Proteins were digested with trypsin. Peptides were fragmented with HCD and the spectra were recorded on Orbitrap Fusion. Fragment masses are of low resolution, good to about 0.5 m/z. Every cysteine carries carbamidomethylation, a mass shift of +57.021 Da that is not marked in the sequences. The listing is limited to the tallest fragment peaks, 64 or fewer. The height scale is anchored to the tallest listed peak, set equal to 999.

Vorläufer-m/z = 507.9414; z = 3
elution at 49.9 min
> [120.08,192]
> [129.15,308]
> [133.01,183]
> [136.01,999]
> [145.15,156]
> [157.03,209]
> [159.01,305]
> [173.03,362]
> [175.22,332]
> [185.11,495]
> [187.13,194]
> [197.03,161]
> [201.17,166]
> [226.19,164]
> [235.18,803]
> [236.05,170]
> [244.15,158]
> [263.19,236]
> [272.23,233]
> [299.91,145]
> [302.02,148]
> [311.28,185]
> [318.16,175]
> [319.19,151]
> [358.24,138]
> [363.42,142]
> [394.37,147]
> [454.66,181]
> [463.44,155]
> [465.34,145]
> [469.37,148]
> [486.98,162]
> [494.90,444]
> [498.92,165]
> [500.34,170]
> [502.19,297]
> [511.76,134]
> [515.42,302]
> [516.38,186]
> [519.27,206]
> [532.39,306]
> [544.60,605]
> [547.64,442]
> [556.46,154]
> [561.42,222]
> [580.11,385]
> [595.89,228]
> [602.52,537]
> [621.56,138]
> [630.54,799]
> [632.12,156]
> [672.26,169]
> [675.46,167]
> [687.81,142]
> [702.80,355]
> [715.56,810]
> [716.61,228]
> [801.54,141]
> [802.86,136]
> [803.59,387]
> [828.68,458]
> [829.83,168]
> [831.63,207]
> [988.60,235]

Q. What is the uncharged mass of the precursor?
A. The neutral mass is 1520.802 Da, from (m/z − 1.00728) × 3.

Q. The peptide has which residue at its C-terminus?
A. That is arginine (R).

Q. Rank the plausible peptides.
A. VYTAVCILSPKDR
Estimated confidence: firm, 99%

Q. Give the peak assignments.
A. 136.01 Y immonium | 715.56 y6 | 235.18 a2 | 630.54 y11^2 | 544.60 y9^2 | 602.52 y5 | 828.68 y7 | 494.90 y8^2 | 580.11 y10^2 | 175.22 y1 | 515.42 y4 | 502.19 precursor-18^3 | 263.19 b2 | 988.60 y8 | 272.23 y2-18 | 716.61 y6 isotope | 829.83 y7 isotope | 302.02 y5^2 | 358.24 y6^2 | 621.56 y11-18^2

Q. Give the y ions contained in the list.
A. y1, y4, y5, y6, y7, y8, y9, y10 and y11.

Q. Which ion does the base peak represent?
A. The signal at m/z 136.01 is annotated Y immonium: the immonium ion of tyrosine.

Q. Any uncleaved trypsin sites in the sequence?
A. Number missed: 1, directly after K11.